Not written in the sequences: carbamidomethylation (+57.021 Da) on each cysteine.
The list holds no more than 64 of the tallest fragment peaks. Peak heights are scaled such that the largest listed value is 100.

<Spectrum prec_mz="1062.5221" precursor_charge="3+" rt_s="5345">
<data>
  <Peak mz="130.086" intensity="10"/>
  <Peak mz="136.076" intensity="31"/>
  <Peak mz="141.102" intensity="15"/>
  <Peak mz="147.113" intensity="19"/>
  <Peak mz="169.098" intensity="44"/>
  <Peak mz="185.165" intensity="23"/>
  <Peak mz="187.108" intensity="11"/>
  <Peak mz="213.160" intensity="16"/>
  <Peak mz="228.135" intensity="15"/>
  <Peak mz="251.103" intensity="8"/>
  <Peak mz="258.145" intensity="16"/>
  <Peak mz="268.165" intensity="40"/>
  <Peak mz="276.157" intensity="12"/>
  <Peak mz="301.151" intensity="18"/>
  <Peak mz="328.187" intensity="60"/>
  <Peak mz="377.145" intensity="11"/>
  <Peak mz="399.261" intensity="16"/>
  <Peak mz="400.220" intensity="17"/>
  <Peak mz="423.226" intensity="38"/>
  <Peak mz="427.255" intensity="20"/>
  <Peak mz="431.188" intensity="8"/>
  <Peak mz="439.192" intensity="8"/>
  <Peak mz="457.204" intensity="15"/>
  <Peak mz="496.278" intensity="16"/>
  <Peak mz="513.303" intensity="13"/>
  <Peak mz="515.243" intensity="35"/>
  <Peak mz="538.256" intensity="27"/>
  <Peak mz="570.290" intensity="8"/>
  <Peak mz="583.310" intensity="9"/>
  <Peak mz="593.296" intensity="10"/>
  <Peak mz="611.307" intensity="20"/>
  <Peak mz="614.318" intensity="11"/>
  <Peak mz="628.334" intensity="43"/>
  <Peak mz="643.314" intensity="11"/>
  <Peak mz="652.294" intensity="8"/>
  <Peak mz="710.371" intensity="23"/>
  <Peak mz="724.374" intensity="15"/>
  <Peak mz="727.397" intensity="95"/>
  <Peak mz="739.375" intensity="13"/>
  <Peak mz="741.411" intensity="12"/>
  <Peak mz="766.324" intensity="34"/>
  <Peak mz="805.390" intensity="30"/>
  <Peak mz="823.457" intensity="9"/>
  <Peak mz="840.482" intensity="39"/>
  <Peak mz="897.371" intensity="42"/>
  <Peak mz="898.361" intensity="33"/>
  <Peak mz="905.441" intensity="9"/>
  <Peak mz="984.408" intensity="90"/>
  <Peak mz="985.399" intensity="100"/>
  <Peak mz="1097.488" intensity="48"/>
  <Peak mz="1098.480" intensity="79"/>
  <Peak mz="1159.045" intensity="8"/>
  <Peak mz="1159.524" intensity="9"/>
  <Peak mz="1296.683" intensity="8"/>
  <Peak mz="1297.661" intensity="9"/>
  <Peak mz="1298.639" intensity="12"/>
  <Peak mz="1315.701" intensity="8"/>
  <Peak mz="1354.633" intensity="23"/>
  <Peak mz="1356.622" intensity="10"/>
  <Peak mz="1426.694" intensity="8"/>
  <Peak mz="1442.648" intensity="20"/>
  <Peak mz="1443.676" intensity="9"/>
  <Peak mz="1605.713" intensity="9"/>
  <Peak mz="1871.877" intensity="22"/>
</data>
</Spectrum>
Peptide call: VIDVSNVIGTNTTPAVYSGSLLSMNNDFEK (secure, 99%)
Molecular formula: C138H221N35O49S
Calculated monoisotopic mass: 3184.5598 Da
Intensity explained: 63%
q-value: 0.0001
From protein: Merozoite surface protein P92 (PF92, Q8ID66)
Species: Plasmodium falciparum
Precursor neutral mass: 3184.544 Da
Order not fixed by the main ion series: V1-I2, S5-N6, G9-T13, P14-S18, G19-L21, M24-N25
Assignments: y1 = 147.113, y2 = 276.157, y3 = 423.226, y4 = 538.256, y5 = 652.294, y7 = 897.371, y8 = 984.408, y9 = 1097.488, y12 = 1354.633, y17 = 1871.877, b2 = 213.160, b3 = 328.187, b4 = 427.255, b6 = 628.334, b7 = 727.397, b8 = 840.482, y1-NH3 = 130.086, y2-H2O = 258.145, b5-H2O = 496.278, b6-NH3 = 611.307, b7-NH3 = 710.371, b8-NH3 = 823.457, b13-H2O = 1296.683, b13-NH3 = 1297.661, a2 = 185.165, a4 = 399.261, internal PA-CO = 141.102, internal PA = 169.098, internal VS = 187.108, internal YS = 251.103, internal PAV = 268.165, internal VSN = 301.151, internal NDF = 377.145, internal VSNV = 400.220, imm Y = 136.076

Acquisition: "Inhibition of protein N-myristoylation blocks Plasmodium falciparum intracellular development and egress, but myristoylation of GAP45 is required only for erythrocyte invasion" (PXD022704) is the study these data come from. Organism(s): Plasmodium falciparum 3D7. The study tests how inhibiting N-myristoyltransferase with IMP-1002 during schizogony affects protein myristoylation in synchronized blood-stage Plasmodium falciparum. Parasites were metabolically labelled with the myristic acid analogue YnMyr for 11 hours (34 to 45 hours post-invasion) in the presence of IMP-1002 or DMSO. Labelled proteins were click-tagged, enriched on neutravidin and quantified label-free, with 3 biological replicates each injected 3 times. Saponin-lysed parasites; YnMyr-labelled proteins clicked to AzTB biotin, neutravidin-enriched, reduced, alkylated, on-bead trypsin digested, StageTip desalted; nanoLC C18 50 cm, Q Exactive DDA HCD, label-free quantification. Conditions of this sample: strain: 3D7; material: schizont-stage parasites (saponin-lysed infected erythrocytes); treatment: vehicle (DMSO); time: 11 hours labelling, 34 to 45 hours post-invasion; medium: RPMI 1640 with Albumax II; extract: YnMyr-labelled proteins, neutravidin enriched. The protease used was trypsin. Source instrument: Q Exactive.